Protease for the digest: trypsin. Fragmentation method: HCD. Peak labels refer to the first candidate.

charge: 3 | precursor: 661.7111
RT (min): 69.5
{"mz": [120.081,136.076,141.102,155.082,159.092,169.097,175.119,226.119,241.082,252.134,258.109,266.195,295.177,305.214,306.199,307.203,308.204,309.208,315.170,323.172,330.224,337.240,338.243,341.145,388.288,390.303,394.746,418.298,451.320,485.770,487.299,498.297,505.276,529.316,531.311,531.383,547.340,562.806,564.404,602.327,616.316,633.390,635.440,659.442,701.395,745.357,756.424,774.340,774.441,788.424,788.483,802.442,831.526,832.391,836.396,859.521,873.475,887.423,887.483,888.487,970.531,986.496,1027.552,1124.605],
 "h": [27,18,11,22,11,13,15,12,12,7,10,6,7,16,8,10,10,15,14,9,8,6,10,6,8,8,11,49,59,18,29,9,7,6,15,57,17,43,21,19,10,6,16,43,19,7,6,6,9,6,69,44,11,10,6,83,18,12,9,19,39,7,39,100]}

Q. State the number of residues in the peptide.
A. The peptide has 16 residues.

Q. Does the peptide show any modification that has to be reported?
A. Reportable modification: yes; a TMTpro tag on the N-terminus.

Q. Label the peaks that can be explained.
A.
141.102  int AP-CO
155.082  int PG
169.097  int AP
175.119  y1
226.119  int APG
252.134  int PGP
258.109  int QE
305.214  cleaved tag
323.172  int APGP
390.303  a1
418.298  b1
485.770  y9 2+
487.299  y4
505.276  y10-H2O 2+
531.383  b2
562.806  y11 2+
602.327  y5
659.442  b3
701.395  y6
788.483  b4
802.442  y7
831.526  a5
859.521  b5
873.475  y8
970.531  y9
1027.552  y10
1124.605  y11

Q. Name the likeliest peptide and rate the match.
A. [+304.2071]-LLQEAPGPATVDALQR
Confidence in the match: very high

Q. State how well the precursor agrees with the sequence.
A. Calculated m/z: 661.7113; error: -0.3 ppm.